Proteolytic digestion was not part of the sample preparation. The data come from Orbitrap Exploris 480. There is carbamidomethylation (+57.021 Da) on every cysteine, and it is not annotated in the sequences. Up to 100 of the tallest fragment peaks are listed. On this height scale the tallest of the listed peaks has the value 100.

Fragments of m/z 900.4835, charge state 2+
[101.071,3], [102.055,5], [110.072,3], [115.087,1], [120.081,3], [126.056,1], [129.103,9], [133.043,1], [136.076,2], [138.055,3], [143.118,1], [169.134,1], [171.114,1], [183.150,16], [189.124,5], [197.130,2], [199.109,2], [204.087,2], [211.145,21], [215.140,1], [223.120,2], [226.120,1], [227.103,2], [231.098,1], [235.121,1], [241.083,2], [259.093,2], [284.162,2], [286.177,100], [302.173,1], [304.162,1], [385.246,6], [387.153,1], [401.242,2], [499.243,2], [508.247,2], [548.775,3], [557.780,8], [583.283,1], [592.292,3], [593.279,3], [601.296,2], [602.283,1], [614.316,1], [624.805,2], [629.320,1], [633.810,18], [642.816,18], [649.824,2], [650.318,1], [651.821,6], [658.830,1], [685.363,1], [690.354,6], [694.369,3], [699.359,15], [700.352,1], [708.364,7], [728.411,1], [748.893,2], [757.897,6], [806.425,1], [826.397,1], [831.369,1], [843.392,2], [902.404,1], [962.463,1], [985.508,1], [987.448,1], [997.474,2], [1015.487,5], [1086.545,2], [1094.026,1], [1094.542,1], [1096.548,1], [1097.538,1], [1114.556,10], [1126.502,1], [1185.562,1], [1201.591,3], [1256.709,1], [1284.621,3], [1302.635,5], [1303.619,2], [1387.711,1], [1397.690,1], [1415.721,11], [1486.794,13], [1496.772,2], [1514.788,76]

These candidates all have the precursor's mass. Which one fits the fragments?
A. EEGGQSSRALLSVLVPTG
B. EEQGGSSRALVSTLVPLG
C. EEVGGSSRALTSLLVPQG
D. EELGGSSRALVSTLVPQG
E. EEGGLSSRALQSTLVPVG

B fits best.

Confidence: 0.99
Annotation:
ion	m/z
immonium Q	101.071
a1	102.055
int. VP-CO	169.134
y2-H2O	171.114
int. PL-CO	183.150
y2	189.124
int. VP	197.130
int. PL	211.145
int. TL	215.140
a2	231.098
b2-H2O	241.083
b2	259.093
int. STL-H2O	284.162
y3	286.177
int. STL	302.173
y4	385.246
b3	387.153
int. LVST	401.242
b10-H2O++	499.243
b10++	508.247
b11-H2O++	548.775
b11++	557.780
b12-H2O++	592.292
b12++	601.296
b13-H2O++	642.816
b13++	651.821
b14-H2O++	699.359
b14++	708.364
b15-H2O++	748.893
b15++	757.897
b16++	806.425
b8	831.369
b9	902.404
b10-H2O	997.474
b10	1015.487
b11-H2O	1096.548
b11	1114.556
b12	1201.591
b13-H2O	1284.621
b13	1302.635
b14	1415.721
a15	1486.794
b15-H2O	1496.772
b15	1514.788